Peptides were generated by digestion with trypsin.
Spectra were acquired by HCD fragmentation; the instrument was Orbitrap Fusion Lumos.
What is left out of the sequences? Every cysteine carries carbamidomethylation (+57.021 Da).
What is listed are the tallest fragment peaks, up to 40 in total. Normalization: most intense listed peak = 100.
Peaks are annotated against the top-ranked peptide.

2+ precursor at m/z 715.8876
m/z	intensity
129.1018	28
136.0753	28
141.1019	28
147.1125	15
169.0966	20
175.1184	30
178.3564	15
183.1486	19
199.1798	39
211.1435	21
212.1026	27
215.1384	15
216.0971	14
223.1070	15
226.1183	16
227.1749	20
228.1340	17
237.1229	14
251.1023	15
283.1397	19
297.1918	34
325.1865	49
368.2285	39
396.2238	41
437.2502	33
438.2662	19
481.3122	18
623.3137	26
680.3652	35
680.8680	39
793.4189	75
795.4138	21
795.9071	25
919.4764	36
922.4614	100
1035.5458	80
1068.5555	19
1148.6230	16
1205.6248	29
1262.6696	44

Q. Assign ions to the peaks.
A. y1+ 175.12 | y3+ 437.25 | y5+ 623.31 | y7+ 793.42 | y8+ 922.46 | y9+ 1035.55 | y10+ 1148.62 | y12+ 1262.67 | y13++ 680.37 | b2+ 169.10 | b3+ 226.12 | b4+ 283.14 | b5+ 396.22 | a2+ 141.10 | a5+ 368.23 | int(LI-CO) 199.18 | int(PGG) 212.10 | int(LI) 227.17 | int(GGL) 228.13 | int(PGGL) 325.19 | Y immonium 136.08 | y13++ iso1 680.87

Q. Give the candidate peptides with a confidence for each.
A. APGGLIEGIADYVR (99%)

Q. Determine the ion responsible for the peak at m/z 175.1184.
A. The signal at m/z 175.1184 is annotated y1+: the last residue (R), charge 1+.

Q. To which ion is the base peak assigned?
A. Identity of m/z 922.4614: y8+ - the last 8 residues (EGIADYVR), charge 1+.